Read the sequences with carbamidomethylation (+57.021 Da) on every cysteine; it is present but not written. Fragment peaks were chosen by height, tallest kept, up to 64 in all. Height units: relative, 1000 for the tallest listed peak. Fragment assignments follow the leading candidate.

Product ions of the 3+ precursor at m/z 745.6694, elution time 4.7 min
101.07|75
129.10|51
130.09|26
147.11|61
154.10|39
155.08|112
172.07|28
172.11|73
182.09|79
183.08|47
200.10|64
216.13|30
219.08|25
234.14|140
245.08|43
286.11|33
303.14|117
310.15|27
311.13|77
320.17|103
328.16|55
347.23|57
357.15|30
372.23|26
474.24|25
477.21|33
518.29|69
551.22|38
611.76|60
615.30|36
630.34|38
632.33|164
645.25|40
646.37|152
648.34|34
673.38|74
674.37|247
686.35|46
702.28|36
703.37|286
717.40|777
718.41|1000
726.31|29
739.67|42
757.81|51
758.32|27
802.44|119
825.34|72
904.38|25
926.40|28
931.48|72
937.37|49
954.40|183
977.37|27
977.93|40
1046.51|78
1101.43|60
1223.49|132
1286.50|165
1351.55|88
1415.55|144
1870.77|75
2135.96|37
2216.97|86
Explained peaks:
y1 +K	147.11
y2 +S	234.14
y3 +L	347.23
y5 +GN	518.29
y6 +N	632.33
y7 +A	703.37
y8 +V	802.44
y9 +E	931.48
y10 +D	1046.51
b2 +QA	200.10
b3 +Q	328.16
y1-H2O	129.10
y1-NH3	130.09
y2-H2O	216.13
y6-NH3	615.30
y7-NH3	686.35
b2-H2O	182.09
b2-NH3	183.08
b3-H2O	310.15
b3-NH3	311.13
b7-NH3	825.34
b8-NH3	954.40
b8-H2O++	477.21
b9-NH3	1101.43
b9-NH3++	551.22
b11-H2O	1286.50
b12-H2O	1415.55
b13-H2O++	757.81
b17-H2O	1870.77
a1	101.07
a2	172.11
int NG	172.07
int M[Oxidation]A	219.08
int DE	245.08
int NGN	286.11
int ANGN	357.15
Peptide call: QAQQDRDEM[Oxidation]ADEVANGNLSK (very high)
Formula: C87H143N29O38S
Calculated monoisotopic mass: 2233.9870 Da
Precursor error: -0.3 ppm
Observed mass: 2233.986 Da
Order taken from the database: Q1-A2, Q4-A10, G16-N17

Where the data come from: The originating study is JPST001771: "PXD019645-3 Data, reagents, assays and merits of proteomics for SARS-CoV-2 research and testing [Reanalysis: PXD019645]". Recorded for this sample: material: cells. Digestion: trypsin. Instrument: Orbitrap Fusion Lumos.